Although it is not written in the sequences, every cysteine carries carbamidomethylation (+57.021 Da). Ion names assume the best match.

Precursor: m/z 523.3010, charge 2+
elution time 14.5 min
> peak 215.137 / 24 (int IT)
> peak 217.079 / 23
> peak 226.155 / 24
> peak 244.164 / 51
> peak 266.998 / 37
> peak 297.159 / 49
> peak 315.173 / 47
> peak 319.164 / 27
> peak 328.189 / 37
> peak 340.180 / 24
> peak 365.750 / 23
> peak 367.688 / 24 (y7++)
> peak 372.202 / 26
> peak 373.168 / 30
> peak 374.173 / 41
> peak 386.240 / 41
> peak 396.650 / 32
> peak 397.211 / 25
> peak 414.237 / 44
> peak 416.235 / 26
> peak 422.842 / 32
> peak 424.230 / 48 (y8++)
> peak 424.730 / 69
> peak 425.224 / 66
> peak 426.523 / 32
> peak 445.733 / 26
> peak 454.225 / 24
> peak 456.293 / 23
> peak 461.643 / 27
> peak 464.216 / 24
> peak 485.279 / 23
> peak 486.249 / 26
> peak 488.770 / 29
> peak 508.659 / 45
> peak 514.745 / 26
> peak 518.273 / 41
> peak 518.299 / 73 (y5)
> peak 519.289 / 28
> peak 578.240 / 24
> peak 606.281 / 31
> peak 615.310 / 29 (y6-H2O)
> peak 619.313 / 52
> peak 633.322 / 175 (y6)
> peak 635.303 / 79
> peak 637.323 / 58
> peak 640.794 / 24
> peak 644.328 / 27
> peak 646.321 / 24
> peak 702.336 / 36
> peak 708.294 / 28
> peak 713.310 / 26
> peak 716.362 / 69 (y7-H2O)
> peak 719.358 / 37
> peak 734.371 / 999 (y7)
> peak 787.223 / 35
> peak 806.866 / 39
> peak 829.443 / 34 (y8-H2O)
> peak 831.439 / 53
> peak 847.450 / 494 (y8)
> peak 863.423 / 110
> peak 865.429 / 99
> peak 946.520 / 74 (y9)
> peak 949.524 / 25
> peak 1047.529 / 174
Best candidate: VVITDEKGGK [secure, 99%]
Molecular formula: C45H80N12O16 | Precursor error: +5.7 ppm | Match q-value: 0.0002 | Taxon: Caulobacter vibrioides | Observed mass: 1044.587 Da | Residues the ladder does not order: E6-K10

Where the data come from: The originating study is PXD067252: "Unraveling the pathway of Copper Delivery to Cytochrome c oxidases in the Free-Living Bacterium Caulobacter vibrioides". Organism(s): Caulobacter vibrioides NA1000. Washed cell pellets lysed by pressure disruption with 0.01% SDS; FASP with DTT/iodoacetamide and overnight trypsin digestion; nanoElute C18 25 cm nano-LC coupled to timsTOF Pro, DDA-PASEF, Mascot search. Recorded for this sample: strain: NA1000; material: whole cells. Proteins were proteolysed with trypsin. The instrument used was timsTOF Pro.